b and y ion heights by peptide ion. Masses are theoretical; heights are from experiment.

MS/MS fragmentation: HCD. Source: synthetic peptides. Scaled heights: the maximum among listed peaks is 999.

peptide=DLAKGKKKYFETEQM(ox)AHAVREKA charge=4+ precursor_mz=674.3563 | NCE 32
(218.150 316) <y2>;(229.118 999) <b2>;(300.155 181) <b3>;
(347.193 157) <y3>;(405.733 577) <y7++>;(435.282 822) <b8++>;
(503.294 279) <y4>;(516.814 613) <b9++>;(556.298 140) <b14+++>;
(578.798 208) <y10++>;(590.348 484) <b10++>;(602.362 442) <y5>;
(605.310 185) <b15+++>;(613.367 166) <b6>;(643.320 199) <y11++>;
(651.988 195) <y16+++>;(654.869 304) <b11++>;(673.399 911) <y6>;
(693.843 822) <y12++>;(694.686 171) <y17+++>;(741.462 209) <b7>;
(756.392 989) <y19+++>;(758.365 701) <y13++>;(769.914 170) <b13++>;
(799.090 604) <y20+++>;(810.458 512) <y7>;(822.769 688) <y21+++>;
(831.899 823) <y14++>;(833.944 235) <b14++>;(913.431 505) <y15++>;
(977.478 173) <y16++>

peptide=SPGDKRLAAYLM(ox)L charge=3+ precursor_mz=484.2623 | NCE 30
(132.102 229) <y1>;(185.092 80) <b2>;(242.114 12) <b3>;
(279.137 99) <y2>;(357.140 107) <b4>;(413.233 31) <b8++>;
(448.751 89) <b9++>;(530.283 866) <b10++>;(586.825 999) <b11++>;
(660.342 155) <b12++>;(754.421 19) <b7>;(825.458 22) <b8>;
(896.495 38) <b9>;(1059.558 60) <b10>;(1172.642 13) <b11>

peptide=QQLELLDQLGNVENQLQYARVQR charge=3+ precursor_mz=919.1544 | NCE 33
(175.119 398) <y1>;(257.124 537) <b2>;(303.178 105) <y2>;
(315.196 29) <y5++>;(370.208 212) <b3>;(396.727 52) <y6++>;
(402.246 97) <y3>;(460.757 56) <y7++>;(499.251 103) <b4>;
(517.299 39) <y8++>;(581.328 17) <y9++>;(638.349 238) <y10++>;
(702.871 103) <y11++>;(752.405 115) <y12++>;(792.448 24) <y6>;
(809.426 116) <y13++>;(837.937 878) <y14++>;(894.479 433) <y15++>;
(920.506 23) <y7>;(958.508 830) <y16++>;(1016.022 999) <y17++>;
(1072.564 864) <y18++>;(1129.106 646) <y19++>;(1193.627 497) <y20++>;
(1250.169 651) <y21++>;(1275.692 24) <y10>;(1314.199 20) <y22++>

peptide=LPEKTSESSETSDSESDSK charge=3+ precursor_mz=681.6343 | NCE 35
(147.113 144) <y1>;(234.145 577) <y2>;(340.187 115) <b3>;
(349.172 125) <y3>;(436.204 242) <y4>;(565.246 127) <y5>;
(652.278 610) <y6>;(767.305 676) <y7>;(854.337 999) <y8>;
(955.385 844) <y9>;(965.406 274) <y18++>;(1084.428 158) <y10>;
(1088.511 170) <b10>

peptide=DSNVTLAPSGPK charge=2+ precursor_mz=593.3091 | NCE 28
(147.113 14) <y1>;(203.066 45) <b2>;(244.166 17) <y2>;
(301.187 20) <y3>;(317.109 257) <b3>;(385.724 4) <y8++>;
(416.178 141) <b4>;(485.272 253) <y5>;(517.225 57) <b5>;
(556.309 320) <y6>;(630.309 13) <b6>;(669.393 335) <y7>;
(701.346 16) <b7>;(770.441 999) <y8>;(869.509 124) <y9>;
(983.552 19) <y10>